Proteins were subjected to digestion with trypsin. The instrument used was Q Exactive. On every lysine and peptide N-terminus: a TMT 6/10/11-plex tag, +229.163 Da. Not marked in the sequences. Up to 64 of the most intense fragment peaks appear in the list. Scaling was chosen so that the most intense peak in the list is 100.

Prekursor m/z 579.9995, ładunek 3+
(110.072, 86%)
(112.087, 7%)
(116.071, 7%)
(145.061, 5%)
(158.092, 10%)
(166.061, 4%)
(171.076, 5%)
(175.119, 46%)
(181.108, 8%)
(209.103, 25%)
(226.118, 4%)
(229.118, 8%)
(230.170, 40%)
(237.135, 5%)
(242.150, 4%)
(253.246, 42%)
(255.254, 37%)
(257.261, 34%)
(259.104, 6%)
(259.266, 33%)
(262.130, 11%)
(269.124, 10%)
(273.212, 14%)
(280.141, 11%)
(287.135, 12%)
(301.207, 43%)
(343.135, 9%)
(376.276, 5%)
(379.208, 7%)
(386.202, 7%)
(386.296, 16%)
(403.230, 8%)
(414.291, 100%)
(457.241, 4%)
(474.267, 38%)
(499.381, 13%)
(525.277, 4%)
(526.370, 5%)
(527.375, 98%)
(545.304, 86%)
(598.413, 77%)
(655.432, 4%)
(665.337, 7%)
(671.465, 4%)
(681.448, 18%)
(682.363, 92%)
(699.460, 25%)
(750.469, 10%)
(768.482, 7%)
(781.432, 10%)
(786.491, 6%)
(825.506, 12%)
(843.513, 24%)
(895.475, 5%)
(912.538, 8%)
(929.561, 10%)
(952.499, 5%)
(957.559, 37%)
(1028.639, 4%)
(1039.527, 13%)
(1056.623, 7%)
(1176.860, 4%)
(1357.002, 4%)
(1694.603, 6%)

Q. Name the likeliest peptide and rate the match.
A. ALIATSGNVHAAVER
Posterior probability: 99%

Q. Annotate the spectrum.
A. y1 at 175.119; y3 at 403.230; y4 at 474.267; y5 at 545.304; y6 at 682.363; y7 at 781.432; y8 at 895.475; y9 at 952.499; y10 at 1039.527; b1 at 301.207; b2 at 414.291; b3 at 527.375; b4 at 598.413; b5 at 699.460; b6 at 786.491; b7 at 843.513; b8 at 957.559; b9 at 1056.623; y1-17 at 158.092; y2-17 at 287.135; y3-17 at 386.202; y4-17 at 457.241; y6-17 at 665.337; b5-18 at 681.448; b6-18 at 768.482; b7-18 at 825.506; a1 at 273.212; a2 at 386.296; a3 at 499.381; a5 at 671.465; a8 at 929.561; SG internal at 145.061; HA-28 internal at 181.108; HA internal at 209.103; VE internal at 229.118; VH internal at 237.135; AAV internal at 242.150; SGN internal at 259.104; HAA internal at 280.141; VHAA internal at 379.208; imm. H at 110.072; imm. R-17 at 112.087; whole tag at 230.170

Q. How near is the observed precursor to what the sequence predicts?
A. The theoretical m/z is 579.9985, which gives an error of +1.8 ppm.

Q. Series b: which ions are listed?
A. b1, b2, b3, b4, b5, b6, b7, b8 and b9.